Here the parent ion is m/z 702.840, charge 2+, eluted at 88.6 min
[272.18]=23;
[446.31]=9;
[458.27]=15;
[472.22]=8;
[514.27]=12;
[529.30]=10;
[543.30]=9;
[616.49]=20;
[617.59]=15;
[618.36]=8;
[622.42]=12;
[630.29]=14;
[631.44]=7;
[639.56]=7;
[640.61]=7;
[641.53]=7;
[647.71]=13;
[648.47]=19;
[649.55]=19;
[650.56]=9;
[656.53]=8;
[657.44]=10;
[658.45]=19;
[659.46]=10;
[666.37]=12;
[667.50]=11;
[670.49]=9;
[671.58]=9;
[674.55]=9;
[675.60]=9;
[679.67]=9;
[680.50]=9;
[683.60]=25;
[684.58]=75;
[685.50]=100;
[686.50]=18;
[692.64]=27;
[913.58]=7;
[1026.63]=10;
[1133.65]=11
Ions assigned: none made
Interpretation: not identified
Precursor neutral mass: 1403.665 Da

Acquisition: The sample analysed here came from Homo sapiens. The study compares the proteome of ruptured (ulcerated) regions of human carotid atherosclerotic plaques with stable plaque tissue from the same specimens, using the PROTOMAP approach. Sample details: material: carotid atherosclerotic plaque tissue; clinical group: carotid atherosclerosis; method: SDS-PAGE in-gel tryptic digest, label-free LC-MS/MS; fraction: gel band 1. The protease used was trypsin. Note that fragmentation was by CID. The fragment scans are low resolution (about ±0.5 m/z).